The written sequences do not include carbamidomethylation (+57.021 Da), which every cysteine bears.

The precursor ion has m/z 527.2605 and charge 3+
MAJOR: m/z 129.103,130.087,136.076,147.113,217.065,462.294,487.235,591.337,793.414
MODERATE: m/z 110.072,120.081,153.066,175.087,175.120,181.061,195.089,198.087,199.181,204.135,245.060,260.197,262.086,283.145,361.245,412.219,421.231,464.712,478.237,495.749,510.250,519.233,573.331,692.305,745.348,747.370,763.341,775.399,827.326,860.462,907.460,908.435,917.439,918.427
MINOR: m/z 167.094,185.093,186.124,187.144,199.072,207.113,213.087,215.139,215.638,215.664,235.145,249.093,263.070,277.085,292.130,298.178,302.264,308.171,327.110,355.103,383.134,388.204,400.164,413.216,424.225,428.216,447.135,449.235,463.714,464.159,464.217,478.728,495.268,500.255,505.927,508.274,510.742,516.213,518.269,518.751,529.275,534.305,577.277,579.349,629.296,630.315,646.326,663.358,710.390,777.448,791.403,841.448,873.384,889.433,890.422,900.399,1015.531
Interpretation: M[Oxidation]DSSKPAHMTAFLK 0.98
Mods: oxidation on M1; Molecular formula: C68H110N18O21S2; Explained intensity: 26%; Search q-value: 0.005; Taxon: Ectocarpus siliculosus; Residues the ladder does not order: M1-D2, S3-K5, P6-A7, T10-A11
Fragment annotation: 147.113 = y1+; 129.103 = y1-H2O+; 130.087 = y1-NH3+; 120.081 = imm F; 260.197 = y2+; 110.072 = imm H; 245.060 = b2-H2O+; 204.135 = y3++; 508.274 = y9++; 579.349 = y5+; 1015.531 = y9+; 710.390 = y6+; 199.072 = b2-CH4SO+; 263.070 = b2+; 505.927 = prec-CH4SO+++; 424.225 = y7++

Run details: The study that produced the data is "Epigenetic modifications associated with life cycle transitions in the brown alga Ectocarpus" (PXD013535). Sample from Ectocarpus siliculosus. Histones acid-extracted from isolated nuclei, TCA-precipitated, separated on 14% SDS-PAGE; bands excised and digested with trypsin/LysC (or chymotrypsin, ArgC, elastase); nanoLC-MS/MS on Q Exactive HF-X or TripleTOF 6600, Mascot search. Conditions of this sample: strain: Ec32; material: histones from isolated nuclei; extract: acid-extracted histones, SDS-PAGE gel band, protease digest. Protease used: trypsin. Instrument: Q Exactive HF-X (fragmentation by HCD).